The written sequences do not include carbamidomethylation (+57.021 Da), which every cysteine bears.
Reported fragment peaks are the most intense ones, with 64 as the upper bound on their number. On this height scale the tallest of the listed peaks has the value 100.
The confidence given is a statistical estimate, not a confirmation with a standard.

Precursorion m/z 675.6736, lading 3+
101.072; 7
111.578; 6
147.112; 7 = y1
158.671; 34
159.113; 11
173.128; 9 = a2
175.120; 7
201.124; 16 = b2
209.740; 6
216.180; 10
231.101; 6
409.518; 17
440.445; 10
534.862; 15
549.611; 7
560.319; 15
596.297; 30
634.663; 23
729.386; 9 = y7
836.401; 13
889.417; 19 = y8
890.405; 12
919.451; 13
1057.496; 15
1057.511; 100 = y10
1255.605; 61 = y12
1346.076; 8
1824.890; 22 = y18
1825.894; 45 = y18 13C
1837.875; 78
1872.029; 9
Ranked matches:
1) VTPSLNSAPTPACGSTSHLK: 90%
Mods: only the fixed ones | Elemental formula: C85H141N25O30S | Calculated monoisotopic mass: 2023.9997 Da | Matched intensity: 45% | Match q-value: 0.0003 | Species: Homo sapiens | Observed mass: 2023.999 Da | Order not shown by the fragments: V1-T2, P3-A8, P9-T10, P11-A12, G14-L19

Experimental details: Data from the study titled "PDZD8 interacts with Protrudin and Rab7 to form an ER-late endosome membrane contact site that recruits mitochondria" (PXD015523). Organism: Homo sapiens. Sample details: strain: HCT116; material: cells; treatment: DSP crosslinking; extract: immunoprecipitation, on-bead tryptic digest. The peptides result from digestion with trypsin. Run on Q Exactive Plus. Processing: isotope clusters collapsed and converted to charge 1; other peaks left as measured.